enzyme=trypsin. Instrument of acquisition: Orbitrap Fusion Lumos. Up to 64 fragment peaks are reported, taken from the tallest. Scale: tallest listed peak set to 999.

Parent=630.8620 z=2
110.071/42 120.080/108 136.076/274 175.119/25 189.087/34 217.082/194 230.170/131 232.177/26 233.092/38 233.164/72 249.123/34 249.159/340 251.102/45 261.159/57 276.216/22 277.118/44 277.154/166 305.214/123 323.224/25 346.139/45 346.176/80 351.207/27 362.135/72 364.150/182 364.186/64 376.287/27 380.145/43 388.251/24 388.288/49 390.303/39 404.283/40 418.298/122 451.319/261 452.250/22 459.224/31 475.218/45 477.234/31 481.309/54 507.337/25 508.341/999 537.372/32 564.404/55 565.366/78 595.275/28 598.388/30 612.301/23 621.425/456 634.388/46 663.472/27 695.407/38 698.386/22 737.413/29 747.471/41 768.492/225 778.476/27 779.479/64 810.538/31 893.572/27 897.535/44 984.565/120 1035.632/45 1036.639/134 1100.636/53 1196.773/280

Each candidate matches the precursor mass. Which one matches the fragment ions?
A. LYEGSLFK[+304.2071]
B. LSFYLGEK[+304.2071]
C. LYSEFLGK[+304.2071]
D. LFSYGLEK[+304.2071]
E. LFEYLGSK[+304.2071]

C; LYSEFLGK[+304.2071]. The b and y ion matches total 4 for A, 1 for B, 8 for C, 2 for D and 2 for E.

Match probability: 0.99
Matched peaks: 120.080 [immonium F], 136.076 [immonium Y], 189.087 [int(SE-28)], 217.082 [int(SE)], 233.092 [int(YS-18)], 233.164 [int(FL-28)], 249.123 [int(EF-28)], 249.159 [a2], 251.102 [int(YS)], 261.159 [int(FL)], 277.118 [int(EF)], 277.154 [b2], 305.214 [tag ion], 346.139 [int(SEF-18)], 346.176 [b3-18], 362.135 [int(YSE-18)], 364.150 [int(SEF)], 364.186 [b3], 380.145 [int(YSE)], 451.319 [y1], 475.218 [b4-18], 477.234 [int(SEFL)], 508.341 [y2], 621.425 [y3], 768.492 [y4], 897.535 [y5], 984.565 [y6]